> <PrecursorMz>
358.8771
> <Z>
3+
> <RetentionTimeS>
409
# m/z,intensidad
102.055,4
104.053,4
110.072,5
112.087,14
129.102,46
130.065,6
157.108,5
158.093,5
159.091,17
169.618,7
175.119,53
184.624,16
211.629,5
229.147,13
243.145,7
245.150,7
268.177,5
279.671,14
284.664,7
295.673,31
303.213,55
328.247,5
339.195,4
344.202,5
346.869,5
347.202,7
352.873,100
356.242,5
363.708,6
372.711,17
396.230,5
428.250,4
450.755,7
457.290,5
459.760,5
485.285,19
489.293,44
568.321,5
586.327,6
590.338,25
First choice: RKAETWKR
Confidence: almost certain
Modifications: none
Precursor error: +0.1 ppm
Share of listed intensity explained: 73%
Bonds covered: 6 of 7
From protein: Serine/threonine-protein kinase 38 (STK38, Q15208)
Neutral mass: 1073.609 Da
Stretches of unproven order: K2-A3
Interpreted peaks:
102.06,imm. E
112.09,imm. R-NH3
157.11,y1-H2O
158.09,y1-NH3
159.09,imm. W
169.62,b3-H2O^2
175.12,y1
243.15,b4^2
245.15,y3^2
268.18,b2-NH3
284.66,b5-H2O^2
295.67,y4^2
303.21,y2
328.25,a3
352.87,prec-H2O^3
356.24,b3
450.76,b7^2
457.29,a4
459.76,y7^2
485.29,b4
489.29,y3
568.32,b5-H2O
586.33,b5
590.34,y4

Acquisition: Origin (species): Homo sapiens. Experimental condition: strain: HEK293; material: cells; extract: anti-FLAG immunoprecipitate; treatment: non-targeting siRNA. Digest: trypsin. Fragmentation type: HCD.